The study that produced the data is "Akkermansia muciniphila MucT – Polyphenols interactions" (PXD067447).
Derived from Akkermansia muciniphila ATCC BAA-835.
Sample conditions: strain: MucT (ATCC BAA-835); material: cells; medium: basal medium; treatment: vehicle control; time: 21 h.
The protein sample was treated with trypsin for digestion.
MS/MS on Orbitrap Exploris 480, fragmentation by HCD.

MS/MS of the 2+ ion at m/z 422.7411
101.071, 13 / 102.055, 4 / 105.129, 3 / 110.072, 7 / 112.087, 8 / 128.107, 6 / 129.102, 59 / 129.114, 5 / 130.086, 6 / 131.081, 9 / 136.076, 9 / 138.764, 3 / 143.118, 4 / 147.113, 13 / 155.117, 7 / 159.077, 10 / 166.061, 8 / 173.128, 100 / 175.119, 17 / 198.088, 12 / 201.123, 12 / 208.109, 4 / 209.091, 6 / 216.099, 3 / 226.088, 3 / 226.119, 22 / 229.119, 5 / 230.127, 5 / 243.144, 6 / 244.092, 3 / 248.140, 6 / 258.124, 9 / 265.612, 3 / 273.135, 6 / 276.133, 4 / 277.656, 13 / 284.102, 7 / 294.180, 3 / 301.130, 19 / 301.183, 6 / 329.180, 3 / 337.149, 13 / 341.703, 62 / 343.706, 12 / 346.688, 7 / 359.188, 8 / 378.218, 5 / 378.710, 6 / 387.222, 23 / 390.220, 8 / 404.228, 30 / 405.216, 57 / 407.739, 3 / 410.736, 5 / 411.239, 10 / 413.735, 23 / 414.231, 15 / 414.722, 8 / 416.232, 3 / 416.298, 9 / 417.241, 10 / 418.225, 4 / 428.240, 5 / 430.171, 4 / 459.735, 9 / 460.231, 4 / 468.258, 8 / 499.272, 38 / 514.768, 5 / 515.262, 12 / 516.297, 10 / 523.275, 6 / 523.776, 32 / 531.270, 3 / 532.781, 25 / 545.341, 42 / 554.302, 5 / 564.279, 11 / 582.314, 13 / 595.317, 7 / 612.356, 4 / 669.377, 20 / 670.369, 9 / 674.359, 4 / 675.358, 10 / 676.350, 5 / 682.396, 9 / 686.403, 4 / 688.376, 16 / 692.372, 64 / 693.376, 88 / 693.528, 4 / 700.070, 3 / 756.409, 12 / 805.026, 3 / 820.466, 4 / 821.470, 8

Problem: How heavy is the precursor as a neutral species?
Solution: Take the m/z, subtract 1.00728, multiply what remains by 2, and you get 843.468 Da.

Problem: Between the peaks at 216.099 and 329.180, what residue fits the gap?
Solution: Spacing 113.081 -> leucine or isoleucine (L/I), residue mass 113.084.

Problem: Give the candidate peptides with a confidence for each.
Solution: ASGIANRR (fairly confident, 95%)

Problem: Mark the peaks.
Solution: y_1 +R (175.119); y_4 +ANR (516.297); y_6 +GI (686.403); y_6²⁺ (343.706); y_7²⁺ +S (387.222); b_2 +AS (159.077); b_3 +G (216.099); b_4 +I (329.180); b_7 +ANR (670.369); y_3-NH3 (428.240); y_4-NH3 (499.272); y_5-NH3 (612.356); y_6-NH3 (669.377); y_7-NH3 (756.409); y_7-H2O²⁺ (378.218); y_7-NH3²⁺ (378.710); b_3-H2O (198.088); a_2 (131.081); precursor-H2O²⁺ (413.735); precursor-NH3²⁺ (414.231); R-NH3 immonium (112.087); R immonium (129.114)

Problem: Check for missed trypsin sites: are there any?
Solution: Cleavage did not occur after R7; the total is 1.